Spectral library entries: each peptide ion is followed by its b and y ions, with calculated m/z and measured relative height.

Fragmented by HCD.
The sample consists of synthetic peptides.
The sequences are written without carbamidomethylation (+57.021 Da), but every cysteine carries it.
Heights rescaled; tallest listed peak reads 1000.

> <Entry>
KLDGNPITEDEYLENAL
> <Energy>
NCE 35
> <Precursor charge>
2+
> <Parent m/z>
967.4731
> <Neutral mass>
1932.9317
Product m/z	Abund	ion
132.102	198	y1
203.139	407	y2
242.186	81	b2
317.182	221	y3
357.213	163	b3
414.235	70	b4
420.235	93	b8^2+
446.225	58	y4
484.756	35	b9^2+
528.278	721	b5
542.269	267	b10^2+
559.309	35	y5
606.791	267	b11^2+
625.330	163	b6
688.322	93	b12^2+
722.372	47	y6
738.414	1000	b7
744.864	47	b13^2+
839.462	372	b8
901.926	116	b16^2+
968.505	314	b9
1083.532	384	b10
1212.574	954	b11
1375.638	384	b12
1488.722	35	b13
//

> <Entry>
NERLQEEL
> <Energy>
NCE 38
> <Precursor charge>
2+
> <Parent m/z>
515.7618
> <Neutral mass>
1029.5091
Product m/z	Abund	ion
132.102	840	y1
244.093	150	b2
257.143	30	b4^2+
261.145	20	y2
321.172	70	b5^2+
385.693	30	b6^2+
400.194	530	b3
513.278	360	b4
641.337	750	b5
770.379	1000	b6
787.431	170	y6
899.422	440	b7
916.473	40	y7
//

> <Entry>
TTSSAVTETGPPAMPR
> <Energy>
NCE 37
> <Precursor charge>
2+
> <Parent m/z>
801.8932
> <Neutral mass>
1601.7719
Product m/z	Abund	ion
175.119	60	y1
203.103	210	b2
272.172	240	y2
377.167	20	b4
403.212	80	y3
448.204	60	b5
474.249	30	y4
547.272	20	b6
571.302	80	y5
668.355	450	y6
725.376	490	y7
826.424	620	y8
955.467	330	y9
1056.514	1000	y10
1155.583	380	y11
1226.620	130	y12
1313.652	100	y13
1400.684	100	y14
//

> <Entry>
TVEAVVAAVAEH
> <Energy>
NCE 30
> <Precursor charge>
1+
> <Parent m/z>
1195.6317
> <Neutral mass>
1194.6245
Product m/z	Abund	ion
201.123	210	b2
330.166	410	b3
356.156	250	y3
500.271	220	b5
526.262	570	y5
597.299	590	y6
599.340	410	b6
670.377	1000	b7
741.414	230	b8
840.483	210	b9
//

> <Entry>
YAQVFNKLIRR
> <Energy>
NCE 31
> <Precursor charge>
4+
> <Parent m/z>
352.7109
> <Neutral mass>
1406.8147
Product m/z	Abund	ion
175.119	600	y1
222.656	20	y3^2+
235.108	60	b2
279.198	90	y4^2+
316.203	60	y7^3+
331.220	10	y2
343.245	180	y5^2+
363.166	80	b3
400.267	450	y6^2+
444.304	50	y3
473.801	910	y7^2+
523.335	1000	y8^2+
557.388	50	y4
587.364	110	y9^2+
685.483	20	y5
//